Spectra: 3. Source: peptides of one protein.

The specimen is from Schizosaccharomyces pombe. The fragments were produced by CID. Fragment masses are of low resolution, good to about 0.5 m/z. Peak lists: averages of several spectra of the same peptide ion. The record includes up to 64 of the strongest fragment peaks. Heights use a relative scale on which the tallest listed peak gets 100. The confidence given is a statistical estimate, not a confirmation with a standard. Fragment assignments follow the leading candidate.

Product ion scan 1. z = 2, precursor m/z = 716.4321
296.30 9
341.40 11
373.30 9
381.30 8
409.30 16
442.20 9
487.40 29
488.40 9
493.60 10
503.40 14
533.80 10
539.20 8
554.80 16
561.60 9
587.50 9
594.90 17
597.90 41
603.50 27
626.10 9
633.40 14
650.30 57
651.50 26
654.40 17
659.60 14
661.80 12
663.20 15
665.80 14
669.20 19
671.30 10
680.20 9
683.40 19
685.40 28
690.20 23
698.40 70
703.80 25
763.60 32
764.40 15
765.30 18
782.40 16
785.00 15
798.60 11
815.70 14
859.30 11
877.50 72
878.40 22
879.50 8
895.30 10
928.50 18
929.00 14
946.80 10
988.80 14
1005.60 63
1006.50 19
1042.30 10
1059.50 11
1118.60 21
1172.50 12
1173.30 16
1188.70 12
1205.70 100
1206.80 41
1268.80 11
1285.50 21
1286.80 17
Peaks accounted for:
- y(3) +LLK, 373.30
- y(4) +N, 487.40
- y(5) +Y, 650.30
- y(6) +L, 763.60
- y(7) +N, 877.50
- y(8) +Q, 1005.60
- y(8)++, 503.40
- y(9) +L, 1118.60
- y(10) +S, 1205.70
- y(10)++, 603.50
- b(6), 669.20
- b(7) +L, 782.40
- b(9) +YN, 1059.50
- b(10) +L, 1172.50
- y(5)-NH3, 633.40
- b(3)-H2O, 296.30
- b(4)-H2O, 409.30
- b(8)-NH3, 928.50
- b(11)-NH3, 1268.80
- y(4) iso1, 488.40
- y(7) iso1, 878.40
- y(8) iso1, 1006.50
- y(10) iso1, 1206.80
Peptide matches:
1. LISLQNLYNLLK: 99%

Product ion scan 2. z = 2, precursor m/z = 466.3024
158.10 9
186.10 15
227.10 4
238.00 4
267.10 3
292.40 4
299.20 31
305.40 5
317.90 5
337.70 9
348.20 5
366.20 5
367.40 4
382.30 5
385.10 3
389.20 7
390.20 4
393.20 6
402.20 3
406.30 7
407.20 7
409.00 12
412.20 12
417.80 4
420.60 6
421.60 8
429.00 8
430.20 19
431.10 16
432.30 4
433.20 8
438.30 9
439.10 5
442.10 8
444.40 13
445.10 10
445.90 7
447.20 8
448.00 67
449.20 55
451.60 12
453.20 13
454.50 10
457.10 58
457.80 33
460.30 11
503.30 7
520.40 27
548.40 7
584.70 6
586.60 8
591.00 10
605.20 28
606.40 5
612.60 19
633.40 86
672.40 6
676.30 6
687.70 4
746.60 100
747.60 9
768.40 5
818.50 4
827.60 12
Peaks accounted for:
- y(4), 520.40
- y(5) +L, 633.40
- y(6) +L, 746.60
- b(2) +NA, 186.10
- b(3) +L, 299.20
- b(4) +L, 412.20
- b(6) +FI, 672.40
- y(4)-NH3, 503.30
- b(7)-NH3, 768.40
- a(2), 158.10
- p-H2O++, 457.10
- y(6) iso1, 747.60
Peptide matches:
1. NALLFILK: 98%

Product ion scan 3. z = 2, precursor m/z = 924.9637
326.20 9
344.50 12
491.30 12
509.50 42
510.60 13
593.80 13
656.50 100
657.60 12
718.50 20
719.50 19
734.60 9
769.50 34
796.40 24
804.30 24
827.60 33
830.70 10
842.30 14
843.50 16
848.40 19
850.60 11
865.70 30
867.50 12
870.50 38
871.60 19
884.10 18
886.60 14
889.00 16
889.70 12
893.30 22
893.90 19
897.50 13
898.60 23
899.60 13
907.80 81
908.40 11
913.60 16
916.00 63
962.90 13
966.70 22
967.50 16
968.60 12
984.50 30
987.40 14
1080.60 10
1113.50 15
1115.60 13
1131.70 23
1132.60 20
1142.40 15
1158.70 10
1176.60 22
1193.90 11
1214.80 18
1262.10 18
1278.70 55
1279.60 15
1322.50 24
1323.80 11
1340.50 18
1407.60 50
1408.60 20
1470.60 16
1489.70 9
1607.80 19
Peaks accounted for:
- y(4), 509.50
- y(5) +F, 656.50
- y(6) +L, 769.50
- y(7) +T, 870.50
- y(8) +N, 984.50
- y(9) +F, 1131.70
- y(10) +F, 1278.70
- y(11) +E, 1407.60
- y(13) +TV, 1607.80
- b(6), 718.50
- b(7) +F, 865.70
- b(9) +NT, 1080.60
- b(10) +L, 1193.90
- y(4)-H2O, 491.30
- b(3)-NH3, 326.20
- b(10)-NH3, 1176.60
- b(11)-NH3, 1323.80
- p-H2O++, 916.00
- y(4) iso1, 510.60
- y(5) iso1, 657.60
- y(7) iso1, 871.60
- y(9) iso1, 1132.60
- y(10) iso1, 1279.60
- y(11) iso1, 1408.60
Peptide matches:
1. LQTVEFFNTLFM(+15.99)NTK: 99%

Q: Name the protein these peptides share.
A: Histone transcription regulator 3 homolog (hip3, P87315).